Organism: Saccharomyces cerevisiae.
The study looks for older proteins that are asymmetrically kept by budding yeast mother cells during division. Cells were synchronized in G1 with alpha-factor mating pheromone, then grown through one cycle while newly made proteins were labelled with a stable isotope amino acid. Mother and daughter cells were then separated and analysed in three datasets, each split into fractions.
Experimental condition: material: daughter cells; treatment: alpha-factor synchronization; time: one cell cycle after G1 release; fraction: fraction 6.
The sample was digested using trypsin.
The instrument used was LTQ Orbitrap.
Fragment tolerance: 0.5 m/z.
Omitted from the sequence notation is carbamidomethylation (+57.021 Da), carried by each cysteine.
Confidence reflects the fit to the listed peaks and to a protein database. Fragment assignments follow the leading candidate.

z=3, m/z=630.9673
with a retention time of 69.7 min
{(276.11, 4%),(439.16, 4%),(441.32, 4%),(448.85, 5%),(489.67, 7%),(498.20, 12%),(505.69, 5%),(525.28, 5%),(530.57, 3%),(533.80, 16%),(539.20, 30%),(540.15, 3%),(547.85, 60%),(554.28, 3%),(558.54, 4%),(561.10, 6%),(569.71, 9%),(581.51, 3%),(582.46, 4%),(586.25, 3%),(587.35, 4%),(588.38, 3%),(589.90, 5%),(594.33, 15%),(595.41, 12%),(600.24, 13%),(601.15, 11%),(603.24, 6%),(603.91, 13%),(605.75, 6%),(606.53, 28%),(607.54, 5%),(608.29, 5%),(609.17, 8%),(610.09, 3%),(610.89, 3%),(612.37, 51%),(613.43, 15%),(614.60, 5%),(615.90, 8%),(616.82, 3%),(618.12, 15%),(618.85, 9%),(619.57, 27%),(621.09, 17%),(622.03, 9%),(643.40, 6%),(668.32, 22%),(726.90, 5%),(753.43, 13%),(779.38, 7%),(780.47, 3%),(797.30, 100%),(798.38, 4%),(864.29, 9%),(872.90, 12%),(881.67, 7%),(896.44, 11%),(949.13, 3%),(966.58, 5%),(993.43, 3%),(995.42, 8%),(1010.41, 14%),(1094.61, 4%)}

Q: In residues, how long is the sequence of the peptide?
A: 15 residues.

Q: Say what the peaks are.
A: y2 = 276.11, y3 = 439.16, b7 2+ = 441.32, y7 2+ = 448.85, b8 2+ = 498.20, y8 2+ = 505.69, b9 2+ = 547.85, y4 = 554.28, y9 2+ = 569.71, b10 2+ = 612.37, y10 2+ = 643.40, y5 = 668.32, b12 2+ = 726.90, b6 = 753.43, y6-H2O = 779.38, y6-H2O isotope = 780.47, y6 = 797.30, y6 isotope = 798.38, b14 2+ or y14-H2O 2+ = 872.90, y7 = 896.44, y8-NH3 = 993.43, y8 = 1010.41, b9 = 1094.61

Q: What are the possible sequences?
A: KYNSLFQNVENDYEK, 99%

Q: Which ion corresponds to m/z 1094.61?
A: That peak, m/z 1094.61, is b9: the first 9 residues (KYNSLFQNV), charge 1+.

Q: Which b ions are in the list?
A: b6, b7, b8, b9, b10 and b12.

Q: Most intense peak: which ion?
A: m/z 797.30 is due to y6, that is, the last 6 residues (ENDYEK), charge 1+.

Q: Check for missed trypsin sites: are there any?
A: After K1; 1 in total.